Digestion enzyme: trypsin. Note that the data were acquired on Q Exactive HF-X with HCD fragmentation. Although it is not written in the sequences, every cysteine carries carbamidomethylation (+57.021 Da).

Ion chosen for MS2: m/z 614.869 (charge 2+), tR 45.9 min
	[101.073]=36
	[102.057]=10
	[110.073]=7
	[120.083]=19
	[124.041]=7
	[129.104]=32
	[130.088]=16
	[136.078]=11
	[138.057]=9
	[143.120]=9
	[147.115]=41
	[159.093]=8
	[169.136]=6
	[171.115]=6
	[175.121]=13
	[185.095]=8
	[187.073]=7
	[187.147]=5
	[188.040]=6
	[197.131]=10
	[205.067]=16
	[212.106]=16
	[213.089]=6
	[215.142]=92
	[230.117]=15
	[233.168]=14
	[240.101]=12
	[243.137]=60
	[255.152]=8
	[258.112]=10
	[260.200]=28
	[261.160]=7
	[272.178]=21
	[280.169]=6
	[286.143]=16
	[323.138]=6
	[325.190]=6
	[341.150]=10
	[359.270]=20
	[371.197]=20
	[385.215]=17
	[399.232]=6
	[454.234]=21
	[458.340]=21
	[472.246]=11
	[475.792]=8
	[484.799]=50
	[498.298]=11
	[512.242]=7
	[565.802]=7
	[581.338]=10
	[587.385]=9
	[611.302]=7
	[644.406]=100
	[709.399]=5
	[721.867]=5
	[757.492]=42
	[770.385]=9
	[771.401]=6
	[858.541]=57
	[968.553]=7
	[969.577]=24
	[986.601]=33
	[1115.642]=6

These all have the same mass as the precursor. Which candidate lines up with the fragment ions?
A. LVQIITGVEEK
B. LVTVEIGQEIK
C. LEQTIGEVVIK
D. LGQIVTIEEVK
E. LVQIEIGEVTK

(C)
Matched ions (b and y): 2 for A, 3 for B, 14 for C, 3 for D and 2 for E.

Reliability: almost certain, 99%
Matched peaks: 147.12 = y1; 260.20 = y2; 359.27 = y3; 458.34 = y4; 587.39 = y5; 644.41 = y6; 757.49 = y7; 858.54 = y8; 986.60 = y9; 1115.64 = y10; 243.14 = b2; 371.20 = b3; 472.25 = b4; 771.40 = b7; 129.10 = y1-H2O; 130.09 = y1-NH3; 969.58 = y9-NH3; 484.80 = y9-H2O 2+; 454.23 = b4-H2O; 215.14 = a2; 143.12 = internal IG-CO; 171.12 = internal IG; 187.07 = internal GE; 212.11 = internal QT-H2O; 230.12 = internal QT; 240.10 = internal EQ-H2O; 258.11 = internal EQ; 286.14 = internal GEV; 385.22 = internal GEVV; 399.23 = internal IGEV; 101.07 = immonium Q; 102.06 = immonium E